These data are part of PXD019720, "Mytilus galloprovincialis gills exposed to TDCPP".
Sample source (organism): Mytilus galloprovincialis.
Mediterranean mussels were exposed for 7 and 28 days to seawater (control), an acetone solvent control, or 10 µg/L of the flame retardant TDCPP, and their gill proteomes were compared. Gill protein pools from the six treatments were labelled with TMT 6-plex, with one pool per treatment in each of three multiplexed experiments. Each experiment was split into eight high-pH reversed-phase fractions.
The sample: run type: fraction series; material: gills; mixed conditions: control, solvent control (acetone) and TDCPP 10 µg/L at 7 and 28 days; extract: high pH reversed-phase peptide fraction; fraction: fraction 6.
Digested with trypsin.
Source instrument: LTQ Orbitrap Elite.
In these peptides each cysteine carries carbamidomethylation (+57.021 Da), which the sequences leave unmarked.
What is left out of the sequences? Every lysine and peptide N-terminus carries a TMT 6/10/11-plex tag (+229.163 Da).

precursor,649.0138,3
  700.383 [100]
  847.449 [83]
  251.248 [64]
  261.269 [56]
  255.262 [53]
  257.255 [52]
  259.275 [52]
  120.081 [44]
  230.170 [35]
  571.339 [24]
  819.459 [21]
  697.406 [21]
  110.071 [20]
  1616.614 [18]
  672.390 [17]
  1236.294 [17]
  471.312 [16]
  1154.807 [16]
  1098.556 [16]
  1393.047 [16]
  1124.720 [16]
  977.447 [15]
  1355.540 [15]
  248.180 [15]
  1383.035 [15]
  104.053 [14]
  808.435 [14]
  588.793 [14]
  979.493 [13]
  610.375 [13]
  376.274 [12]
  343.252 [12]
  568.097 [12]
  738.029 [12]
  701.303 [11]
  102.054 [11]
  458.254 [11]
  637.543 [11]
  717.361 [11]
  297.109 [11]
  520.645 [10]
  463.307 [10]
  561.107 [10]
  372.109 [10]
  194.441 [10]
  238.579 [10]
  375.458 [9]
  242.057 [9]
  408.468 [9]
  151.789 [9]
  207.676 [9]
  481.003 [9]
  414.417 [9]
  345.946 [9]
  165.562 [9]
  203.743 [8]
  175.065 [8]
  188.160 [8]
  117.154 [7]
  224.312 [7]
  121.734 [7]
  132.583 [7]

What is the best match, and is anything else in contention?
NNIEFMAAQSFSK
Confidence: 99%

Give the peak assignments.
mz,ion
102.054,imm(E)
104.053,imm(M)
120.081,imm(F)
230.170,cleaved tag
376.274,y1
458.254,b2
463.307,y2
571.339,b3
610.375,y3
672.390,a4
697.406,y4
700.383,b4
808.435,y5-NH3
819.459,a5
847.449,b5

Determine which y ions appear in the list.
y1, y2, y3 and y4.

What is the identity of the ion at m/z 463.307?
The peak at m/z 463.307 belongs to y2, i.e. the last 2 residues (SK), charge 1+.

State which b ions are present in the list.
b2, b3, b4 and b5.